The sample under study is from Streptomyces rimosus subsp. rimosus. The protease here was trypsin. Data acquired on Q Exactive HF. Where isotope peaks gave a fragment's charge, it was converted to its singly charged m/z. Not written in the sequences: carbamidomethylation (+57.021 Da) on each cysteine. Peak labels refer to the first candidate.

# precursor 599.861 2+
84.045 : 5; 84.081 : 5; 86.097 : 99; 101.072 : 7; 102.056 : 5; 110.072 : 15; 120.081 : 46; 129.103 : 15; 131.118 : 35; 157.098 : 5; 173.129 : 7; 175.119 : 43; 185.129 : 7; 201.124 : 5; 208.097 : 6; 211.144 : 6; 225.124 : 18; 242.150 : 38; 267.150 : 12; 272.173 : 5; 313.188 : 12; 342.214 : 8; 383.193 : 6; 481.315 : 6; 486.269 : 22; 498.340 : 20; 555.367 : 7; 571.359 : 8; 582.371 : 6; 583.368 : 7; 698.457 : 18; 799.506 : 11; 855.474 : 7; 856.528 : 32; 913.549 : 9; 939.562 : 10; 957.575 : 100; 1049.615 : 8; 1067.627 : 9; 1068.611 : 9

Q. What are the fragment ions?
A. 175.119 y1; 498.340 y4; 698.457 y6; 799.506 y7; 856.528 y8; 957.575 y9; 242.150 b2; 481.315 y4-NH3; 939.562 y9-H2O; 1067.627 y10-H2O; 1068.611 y10-NH3; 225.124 b2-NH3; 383.193 b4-NH3; 173.129 internal-TV-CO; 201.124 internal-TV; 211.144 internal-PL; 84.045 Imm-Q-NH3; 86.097 Imm-L/I; 101.072 Imm-Q

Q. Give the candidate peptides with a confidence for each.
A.
1. LQTGTVTPLIR, probability 0.99